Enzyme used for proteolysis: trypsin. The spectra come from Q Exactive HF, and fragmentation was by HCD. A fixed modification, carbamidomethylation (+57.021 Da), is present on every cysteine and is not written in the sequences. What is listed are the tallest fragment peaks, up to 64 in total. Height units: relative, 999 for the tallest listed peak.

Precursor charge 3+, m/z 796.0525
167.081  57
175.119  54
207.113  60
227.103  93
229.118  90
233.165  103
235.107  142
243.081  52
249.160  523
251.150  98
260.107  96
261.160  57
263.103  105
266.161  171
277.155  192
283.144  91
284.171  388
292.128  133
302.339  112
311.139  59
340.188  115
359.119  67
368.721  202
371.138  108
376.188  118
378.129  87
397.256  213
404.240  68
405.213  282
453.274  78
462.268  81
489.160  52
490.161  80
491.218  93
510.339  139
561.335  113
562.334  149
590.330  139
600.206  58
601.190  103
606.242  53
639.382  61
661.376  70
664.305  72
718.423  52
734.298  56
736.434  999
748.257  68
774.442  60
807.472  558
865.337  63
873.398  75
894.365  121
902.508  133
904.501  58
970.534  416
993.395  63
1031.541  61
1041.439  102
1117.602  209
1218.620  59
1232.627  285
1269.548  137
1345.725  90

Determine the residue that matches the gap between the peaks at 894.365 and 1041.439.
With a residue mass of 147.068, phenylalanine (F) matches the gap of 147.074.

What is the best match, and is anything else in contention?
LYQMQDDFLDFYAPEILHK (firm, 99%)

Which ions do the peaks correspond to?
284.171: y2; 397.256: y3; 510.339: y4; 639.382: y5; 736.434: y6; 368.721: y6 2+; 807.472: y7; 404.240: y7 2+; 970.534: y8; 1117.602: y9; 1232.627: y10; 1345.725: y11; 277.155: b2; 405.213: b3; 894.365: b7; 1041.439: b8; 1269.548: b10; 266.161: y2-H2O; 718.423: y6-H2O; 249.160: a2; 207.113: YA-CO internal; 227.103: PE internal; 229.118: LD internal; 233.165: FL-CO internal; 235.107: YA internal; 251.150: LH internal; 260.107: QM internal; 261.160: FL internal; 263.103: DF internal; 283.144: FY-CO internal; 292.128: YQ internal; 311.139: FY internal; 340.188: PEI internal; 359.119: QDD internal; 376.188: DFL internal; 378.129: DDF internal; 453.274: PEIL internal; 490.161: MQDD internal; 590.330: PEILH internal

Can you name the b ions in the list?
b2, b3, b7, b8 and b10.

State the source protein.
Farnesyl diphosphate/trans-isoprenyl diphosphate synthase (QR46_0235, A0A132P0B9), residues 280 to 298.